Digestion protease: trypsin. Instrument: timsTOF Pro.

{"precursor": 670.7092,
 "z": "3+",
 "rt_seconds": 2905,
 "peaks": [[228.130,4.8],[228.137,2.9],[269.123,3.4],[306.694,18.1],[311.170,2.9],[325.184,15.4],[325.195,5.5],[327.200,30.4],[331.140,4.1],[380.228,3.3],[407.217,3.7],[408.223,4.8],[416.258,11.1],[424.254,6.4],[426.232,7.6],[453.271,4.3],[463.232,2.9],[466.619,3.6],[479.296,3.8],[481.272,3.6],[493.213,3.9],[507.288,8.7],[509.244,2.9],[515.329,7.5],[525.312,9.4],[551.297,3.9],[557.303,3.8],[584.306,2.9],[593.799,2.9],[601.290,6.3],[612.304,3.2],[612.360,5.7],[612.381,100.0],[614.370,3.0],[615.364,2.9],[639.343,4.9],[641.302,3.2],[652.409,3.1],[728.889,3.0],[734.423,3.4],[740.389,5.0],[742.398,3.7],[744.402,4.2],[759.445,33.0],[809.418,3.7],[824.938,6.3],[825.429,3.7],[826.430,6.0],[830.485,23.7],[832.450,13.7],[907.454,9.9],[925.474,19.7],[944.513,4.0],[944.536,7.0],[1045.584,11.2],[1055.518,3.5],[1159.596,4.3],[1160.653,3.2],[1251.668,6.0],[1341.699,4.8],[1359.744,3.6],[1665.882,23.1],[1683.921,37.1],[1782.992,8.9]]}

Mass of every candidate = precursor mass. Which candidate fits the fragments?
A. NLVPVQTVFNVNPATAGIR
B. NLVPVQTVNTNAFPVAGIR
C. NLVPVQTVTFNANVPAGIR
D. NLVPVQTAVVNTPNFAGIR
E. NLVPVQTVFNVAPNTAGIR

NLVPVQTVNTNAFPVAGIR, listed as B.

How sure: almost certain
Labelled peaks:
416.258,y4
515.329,y5
612.381,y6
306.694,y6^2
759.445,y7
380.228,y7^2
830.485,y8
944.536,y9
1045.584,y10
1359.744,y13
744.402,y14^2
1683.921,y16
1782.992,y17
228.137,b2
327.200,b3
424.254,b4
1251.668,b12
1665.882,b16
734.423,b7-18
325.184,int PVQ
426.232,int PVQT
639.343,int PVQTVN